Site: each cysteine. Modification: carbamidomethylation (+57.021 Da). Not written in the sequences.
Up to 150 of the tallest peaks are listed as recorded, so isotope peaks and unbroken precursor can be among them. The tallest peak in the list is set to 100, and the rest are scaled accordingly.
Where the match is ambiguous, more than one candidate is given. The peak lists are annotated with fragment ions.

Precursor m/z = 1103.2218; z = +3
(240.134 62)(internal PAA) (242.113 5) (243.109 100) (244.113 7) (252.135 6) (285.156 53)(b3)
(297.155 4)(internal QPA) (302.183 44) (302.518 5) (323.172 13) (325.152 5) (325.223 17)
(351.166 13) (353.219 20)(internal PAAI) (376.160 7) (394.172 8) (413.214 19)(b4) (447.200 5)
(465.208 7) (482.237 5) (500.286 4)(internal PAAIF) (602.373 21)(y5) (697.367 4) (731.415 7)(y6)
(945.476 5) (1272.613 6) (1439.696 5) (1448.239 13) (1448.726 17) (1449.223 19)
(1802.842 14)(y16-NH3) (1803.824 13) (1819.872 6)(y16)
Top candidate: AVNQPAAIFQSFTIPESFAHFSGEEGTLRR
Estimated confidence: possible, 60%
Precursor neutral mass: 3306.644 Da

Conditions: The sample comes from Microbacterium sp. LEw-1055. Shotgun proteomics of the bacterium Microbacterium lemovicicum Viu22 exposed to 10 µM uranyl nitrate versus an untreated control, sampled at 30 min, 4 h and 24 h. Proteins were identified against a database derived from the strain's complete genome. The sample: strain: Viu22. Digestion enzyme: trypsin. Data were collected on Q Exactive HF.